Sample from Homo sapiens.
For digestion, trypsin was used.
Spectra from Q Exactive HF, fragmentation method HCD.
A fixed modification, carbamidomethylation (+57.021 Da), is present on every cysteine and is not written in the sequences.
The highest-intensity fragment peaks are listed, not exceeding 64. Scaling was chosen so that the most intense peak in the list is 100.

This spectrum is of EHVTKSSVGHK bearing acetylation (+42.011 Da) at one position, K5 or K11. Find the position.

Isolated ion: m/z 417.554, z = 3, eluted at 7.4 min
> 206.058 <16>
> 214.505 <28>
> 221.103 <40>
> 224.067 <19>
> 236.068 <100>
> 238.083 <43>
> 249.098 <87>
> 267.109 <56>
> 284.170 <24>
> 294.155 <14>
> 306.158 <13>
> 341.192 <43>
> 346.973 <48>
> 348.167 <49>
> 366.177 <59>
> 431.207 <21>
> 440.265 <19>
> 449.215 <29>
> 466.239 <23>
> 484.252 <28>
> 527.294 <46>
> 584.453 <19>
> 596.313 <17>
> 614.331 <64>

Checked against y3 at 341.192, y5 at 527.294 and y6 at 614.331: K5 fits, no fit for K11. The modification lies on K5, hence EHVTK[+42.0106]SSVGHK.

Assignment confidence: secure, 99%
Fragment annotation:
b2-H2O	249.098
b2	267.109
y2	284.170
int. VGH	294.155
y3	341.192
b3-H2O	348.167
b3	366.177
y4	440.265
b4-H2O	449.215
b9^2+	484.252
y5	527.294
y6-H2O	596.313
y6	614.331